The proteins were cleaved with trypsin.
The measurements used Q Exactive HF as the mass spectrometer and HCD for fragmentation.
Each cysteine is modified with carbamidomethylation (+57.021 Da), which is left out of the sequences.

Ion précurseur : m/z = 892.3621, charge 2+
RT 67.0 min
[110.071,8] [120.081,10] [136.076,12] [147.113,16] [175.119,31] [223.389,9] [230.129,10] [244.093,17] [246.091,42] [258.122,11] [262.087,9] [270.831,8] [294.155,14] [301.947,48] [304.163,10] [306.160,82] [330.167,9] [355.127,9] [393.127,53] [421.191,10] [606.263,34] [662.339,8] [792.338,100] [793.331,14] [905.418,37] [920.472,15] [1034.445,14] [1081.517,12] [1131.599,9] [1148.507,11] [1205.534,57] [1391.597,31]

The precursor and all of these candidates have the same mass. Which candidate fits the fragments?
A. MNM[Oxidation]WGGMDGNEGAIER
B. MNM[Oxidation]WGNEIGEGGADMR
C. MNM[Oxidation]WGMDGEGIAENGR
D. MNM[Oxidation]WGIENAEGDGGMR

Answer: B

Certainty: high, 85%
Other candidates: M[Oxidation]NMWGNEIGEGGADMR - very low, 10%
Matched peaks under the best match:
| m/z | ion |
|---|---|
| 175.119 | y1 |
| 244.093 | internal-NE |
| 246.091 | b2 |
| 262.087 | internal-NM[Oxidation] |
| 306.160 | y2 |
| 393.127 | b3 |
| 421.191 | y3 |
| 606.263 | y6 |
| 792.338 | y8 |
| 905.418 | y9 |
| 1034.445 | y10 |
| 1148.507 | y11 |
| 1205.534 | y12 |
| 1391.597 | y13 |